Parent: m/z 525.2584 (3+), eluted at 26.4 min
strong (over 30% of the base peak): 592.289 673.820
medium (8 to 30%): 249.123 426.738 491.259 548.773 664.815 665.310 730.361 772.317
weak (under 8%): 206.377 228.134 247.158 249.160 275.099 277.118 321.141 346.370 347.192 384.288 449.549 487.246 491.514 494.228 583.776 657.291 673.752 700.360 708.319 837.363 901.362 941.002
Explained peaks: 426.74 y(6)++; 491.26 y(7)++ +E; 548.77 y(8)++ +D; 592.29 y(9)++ +S; 673.82 y(10)++ +Y; 449.55 y(10)+++; 730.36 y(11)++ +L; 487.25 y(11)+++; 228.13 b(3)+ +GGL; 583.78 y(9)-NH3++; 664.82 y(10)-H2O++; 665.31 y(10)-NH3++
Proposed peptides:
1. GGLYSDEKRETYR | 99%
Precursor error: +0.1 ppm | Explained intensity: 74% | Bond coverage: 6 of 12
Likely also present: FEDYM(ox)AEK/2 at m/z 524.72, with 277.12 b(2)+; 347.19 y(3)+; 494.23 y(4)+; 657.29 y(5)+; 772.32 y(6)+; 901.36 y(7)+

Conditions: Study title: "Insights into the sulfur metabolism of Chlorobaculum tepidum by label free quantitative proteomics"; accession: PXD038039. Derived from Chlorobaculum tepidum TLS. Sample details: material: extracellular sulfur globules; time: 40 hours post incubation. Proteins were digested with trypsin. Fragmentation method: HCD.